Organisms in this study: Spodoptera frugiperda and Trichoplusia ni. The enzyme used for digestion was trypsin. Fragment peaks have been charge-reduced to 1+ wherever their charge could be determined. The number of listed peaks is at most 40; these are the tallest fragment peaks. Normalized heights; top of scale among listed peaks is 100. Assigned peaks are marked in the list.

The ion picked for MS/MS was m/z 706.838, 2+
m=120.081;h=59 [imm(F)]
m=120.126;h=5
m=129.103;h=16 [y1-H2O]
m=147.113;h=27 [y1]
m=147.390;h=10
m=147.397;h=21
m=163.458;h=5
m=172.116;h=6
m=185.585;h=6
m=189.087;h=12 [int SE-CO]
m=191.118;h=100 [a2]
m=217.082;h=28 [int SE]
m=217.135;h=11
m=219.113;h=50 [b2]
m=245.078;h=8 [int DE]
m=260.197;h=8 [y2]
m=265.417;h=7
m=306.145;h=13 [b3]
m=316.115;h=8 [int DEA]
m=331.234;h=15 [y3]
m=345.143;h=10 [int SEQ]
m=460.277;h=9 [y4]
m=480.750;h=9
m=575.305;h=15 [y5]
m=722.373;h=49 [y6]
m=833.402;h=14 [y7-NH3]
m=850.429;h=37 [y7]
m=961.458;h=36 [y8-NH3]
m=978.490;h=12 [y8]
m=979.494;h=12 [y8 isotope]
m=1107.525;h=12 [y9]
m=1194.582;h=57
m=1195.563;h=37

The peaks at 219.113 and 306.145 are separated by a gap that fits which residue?
The gap is 87.032, which matches serine (S), residue mass 87.032.

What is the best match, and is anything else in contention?
#1 AFSEQQFDEAIK, high, 99%

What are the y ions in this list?
y1, y2, y3, y4, y5, y6, y7, y8 and y9.

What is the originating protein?
STI1 domain-containing protein (LOC113497270, A0A7E5VWR0, Trichoplusia ni), residues 131 to 142.

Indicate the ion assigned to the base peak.
The ion observed at m/z 191.118 is a2. It represents the first 2 residues (AF), charge 1+, minus CO.

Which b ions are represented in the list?
b2 and b3.